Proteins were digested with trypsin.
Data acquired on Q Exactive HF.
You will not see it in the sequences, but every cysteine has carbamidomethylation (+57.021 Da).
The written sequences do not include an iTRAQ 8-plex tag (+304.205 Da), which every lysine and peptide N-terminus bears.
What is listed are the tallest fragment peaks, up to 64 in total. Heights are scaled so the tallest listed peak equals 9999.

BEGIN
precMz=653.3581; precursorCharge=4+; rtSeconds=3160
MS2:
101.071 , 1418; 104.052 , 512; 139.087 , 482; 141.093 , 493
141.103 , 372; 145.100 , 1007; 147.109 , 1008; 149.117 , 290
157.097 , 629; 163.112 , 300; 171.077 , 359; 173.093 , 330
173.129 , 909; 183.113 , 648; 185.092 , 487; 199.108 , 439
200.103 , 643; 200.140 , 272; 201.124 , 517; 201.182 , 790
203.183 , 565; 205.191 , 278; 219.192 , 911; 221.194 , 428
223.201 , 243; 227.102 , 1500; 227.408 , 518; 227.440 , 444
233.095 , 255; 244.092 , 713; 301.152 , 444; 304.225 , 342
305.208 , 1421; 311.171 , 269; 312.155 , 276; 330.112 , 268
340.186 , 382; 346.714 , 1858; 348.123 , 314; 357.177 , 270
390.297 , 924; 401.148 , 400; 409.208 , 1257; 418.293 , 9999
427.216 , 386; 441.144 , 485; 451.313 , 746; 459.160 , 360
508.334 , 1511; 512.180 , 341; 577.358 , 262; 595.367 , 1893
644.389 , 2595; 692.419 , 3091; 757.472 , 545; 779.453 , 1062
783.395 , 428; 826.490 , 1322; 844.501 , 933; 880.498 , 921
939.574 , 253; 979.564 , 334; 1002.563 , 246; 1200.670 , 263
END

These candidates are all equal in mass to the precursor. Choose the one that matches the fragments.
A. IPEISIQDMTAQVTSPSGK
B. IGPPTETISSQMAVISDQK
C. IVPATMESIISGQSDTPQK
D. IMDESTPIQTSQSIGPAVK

Pick A, IPEISIQDMTAQVTSPSGK. Ion types: b and y; matched: 13 for A, 3 for B, 2 for C and 2 for D.

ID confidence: 99%
Explained peaks: 418.293 is b1, 692.419 is y4, 644.389 is b3, 595.367 is y3, 346.714 is y4++, 508.334 is y2, 227.102 is int(PE), 101.071 is Q immonium, 826.490 is b5-H2O, 779.453 is y5, 844.501 is b5, 390.297 is a1, 880.498 is y6, 173.129 is int(IS-CO), 451.313 is y1, 244.092 is int(QD), 183.113 is int(IS-H2O), 200.103 is int(AQ), 157.097 is int(SP-CO), 757.472 is b4, 201.124 is int(IS), 104.052 is M immonium, 185.092 is int(SP), 199.108 is int(PE-CO), 427.216 is int(PEIS), 340.186 is int(PEI), 979.564 is y7, 173.093 is int(TA), 348.123 is int(DMT), 357.177 is int(IQD), 330.112 is int(DMT-H2O), 1200.670 is b8, 577.358 is y3-H2O, 233.095 is int(MT), 939.574 is b6-H2O